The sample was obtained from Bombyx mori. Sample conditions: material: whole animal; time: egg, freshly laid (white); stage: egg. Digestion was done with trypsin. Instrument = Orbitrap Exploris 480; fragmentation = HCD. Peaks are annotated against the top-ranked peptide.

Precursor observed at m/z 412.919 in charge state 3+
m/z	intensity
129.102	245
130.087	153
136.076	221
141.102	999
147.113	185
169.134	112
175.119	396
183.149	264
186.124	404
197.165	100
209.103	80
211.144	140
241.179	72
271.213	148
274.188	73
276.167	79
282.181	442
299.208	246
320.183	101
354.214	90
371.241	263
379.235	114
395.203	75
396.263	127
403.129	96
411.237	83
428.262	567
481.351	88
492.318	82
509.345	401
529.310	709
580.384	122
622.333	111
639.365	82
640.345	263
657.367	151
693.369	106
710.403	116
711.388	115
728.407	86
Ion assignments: {"141.102": "b2-H2O++", "175.119": "y1", "183.149": "internal IP-CO", "186.124": "b1", "211.144": "internal IP", "271.213": "a2", "274.188": "y2", "282.181": "b2-NH3", "299.208": "b2", "320.183": "y6-H2O++", "354.214": "y3-NH3", "371.241": "y3", "379.235": "b3-NH3", "396.263": "b3", "411.237": "y4-NH3", "428.262": "y4", "481.351": "a4", "492.318": "b4-NH3", "509.345": "b4", "529.310": "y5", "580.384": "b5", "640.345": "y6-NH3", "657.367": "y6", "728.407": "y7"}
Top hit: [Carbamidomethyl]-KIPIAQTGPVR - about even, 60%; else K[Carbamidomethyl]IPIAQTGPVR - less likely, 15%
The peaks do not settle the modification site.